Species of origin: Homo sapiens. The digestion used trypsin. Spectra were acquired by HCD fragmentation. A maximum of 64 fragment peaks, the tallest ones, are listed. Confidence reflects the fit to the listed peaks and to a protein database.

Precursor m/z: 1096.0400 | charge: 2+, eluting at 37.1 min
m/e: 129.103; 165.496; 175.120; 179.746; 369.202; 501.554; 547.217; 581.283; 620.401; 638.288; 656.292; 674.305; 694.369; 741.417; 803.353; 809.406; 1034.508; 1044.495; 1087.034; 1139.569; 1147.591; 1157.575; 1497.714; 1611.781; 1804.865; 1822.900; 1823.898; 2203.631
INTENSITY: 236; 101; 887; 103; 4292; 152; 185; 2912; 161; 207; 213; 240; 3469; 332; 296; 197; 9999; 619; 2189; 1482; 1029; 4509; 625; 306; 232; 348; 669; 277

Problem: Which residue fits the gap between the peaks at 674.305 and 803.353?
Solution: It works out to 129.048, which fits glutamate (E) (residue mass 129.043).

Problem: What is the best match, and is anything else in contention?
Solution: ETGEKEEQLIPQDIPDGHR (0.99)

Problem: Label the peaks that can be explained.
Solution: 175.12 is y1; 369.20 is y3; 581.28 is y5; 656.29 is b6-H2O; 674.31 is b6; 694.37 is y6; 803.35 is b7; 809.41 is y7; 1034.51 is y9; 1044.50 is b9; 1087.03 is precursor-H2O^2+; 1139.57 is b10-H2O; 1147.59 is y10; 1157.58 is b10; 1497.71 is b13; 1804.87 is b16-H2O; 1822.90 is b16; 1823.90 is b16 M+1

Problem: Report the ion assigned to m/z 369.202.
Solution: Ion y3 is the peak at m/z 369.202: the last 3 residues (GHR), charge 1+.

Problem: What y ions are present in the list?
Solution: y1, y3, y5, y6, y7, y9 and y10.